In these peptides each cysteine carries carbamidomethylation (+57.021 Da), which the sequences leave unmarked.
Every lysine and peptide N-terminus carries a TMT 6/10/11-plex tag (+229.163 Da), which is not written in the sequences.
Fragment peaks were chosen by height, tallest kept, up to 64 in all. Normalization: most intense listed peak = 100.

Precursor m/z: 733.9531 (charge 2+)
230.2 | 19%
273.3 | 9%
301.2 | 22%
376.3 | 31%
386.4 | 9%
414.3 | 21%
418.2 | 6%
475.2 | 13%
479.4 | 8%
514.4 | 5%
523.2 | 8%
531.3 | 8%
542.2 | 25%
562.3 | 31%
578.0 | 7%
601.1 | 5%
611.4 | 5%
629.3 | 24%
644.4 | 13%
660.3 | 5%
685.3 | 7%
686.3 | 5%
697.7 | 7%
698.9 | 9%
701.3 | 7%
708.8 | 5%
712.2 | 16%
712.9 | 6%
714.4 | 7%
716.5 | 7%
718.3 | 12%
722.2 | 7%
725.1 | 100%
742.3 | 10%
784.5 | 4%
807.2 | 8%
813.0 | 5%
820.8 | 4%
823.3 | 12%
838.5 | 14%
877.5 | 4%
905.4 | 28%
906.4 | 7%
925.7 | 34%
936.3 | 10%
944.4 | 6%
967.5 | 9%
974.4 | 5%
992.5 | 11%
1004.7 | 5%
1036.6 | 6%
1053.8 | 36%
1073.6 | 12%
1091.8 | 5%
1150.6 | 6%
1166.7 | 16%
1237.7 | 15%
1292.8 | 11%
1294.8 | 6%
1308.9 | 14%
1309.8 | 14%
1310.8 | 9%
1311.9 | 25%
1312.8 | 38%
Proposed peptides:
1. AIQSLYSVK (confidence 99%)
Molecular formula: C62[13C]8H117N13[15N]2O18 | Calculated monoisotopic mass: 1465.8910 Da | Explained intensity: 57% | Bonds covered: 8 of 8 | From protein: 60S ribosomal protein L25 (PAPYR_9730, A0ABQ8UET1) | Taxon: Paratrimastix pyriformis | Precursor neutral mass: 1465.892 Da | Order taken from the database: none
Interpreted peaks:
230.2 | 19% (none)
273.3 | 9% (a1)
301.2 | 22% (b1)
376.3 | 31% (y1)
386.4 | 9% (a2)
414.3 | 21% (b2)
418.2 | 6% (none)
475.2 | 13% (y2)
479.4 | 8% (none)
514.4 | 5% (a3)
523.2 | 8% (none)
531.3 | 8% (none)
542.2 | 25% (b3)
562.3 | 31% (y3)
578.0 | 7% (none)
601.1 | 5% (none)
611.4 | 5% (b4-H2O)
629.3 | 24% (b4)
644.4 | 13% (none)
660.3 | 5% (none)
685.3 | 7% (none)
686.3 | 5% (none)
697.7 | 7% (none)
698.9 | 9% (none)
701.3 | 7% (none)
708.8 | 5% (none)
712.2 | 16% (none)
712.9 | 6% (none)
714.4 | 7% (a5)
716.5 | 7% (none)
718.3 | 12% (none)
722.2 | 7% (none)
725.1 | 100% (prec-H2O++)
742.3 | 10% (b5)
784.5 | 4% (none)
807.2 | 8% (none)
813.0 | 5% (none)
820.8 | 4% (none)
823.3 | 12% (none)
838.5 | 14% (y5)
877.5 | 4% (a6)
905.4 | 28% (b6)
906.4 | 7% (b6 iso1)
925.7 | 34% (y6)
936.3 | 10% (none)
944.4 | 6% (none)
967.5 | 9% (none)
974.4 | 5% (b7-H2O)
992.5 | 11% (b7)
1004.7 | 5% (none)
1036.6 | 6% (y7-NH3)
1053.8 | 36% (y7)
1073.6 | 12% (b8-H2O)
1091.8 | 5% (b8)
1150.6 | 6% (none)
1166.7 | 16% (y8)
1237.7 | 15% (none)
1292.8 | 11% (none)
1294.8 | 6% (none)
1308.9 | 14% (none)
1309.8 | 14% (none)
1310.8 | 9% (none)
1311.9 | 25% (none)
1312.8 | 38% (none)

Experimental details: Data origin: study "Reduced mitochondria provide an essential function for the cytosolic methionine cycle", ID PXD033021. The sample comes from Paratrimastix pyriformis. Experimental condition: material: cells; tmt channels: differential centrifugation subcellular fractions (LOPIT). The enzyme used for digestion was trypsin. Instrument: Orbitrap Fusion; fragmentation: CID. Fragment m/z values are accurate only to about 0.5.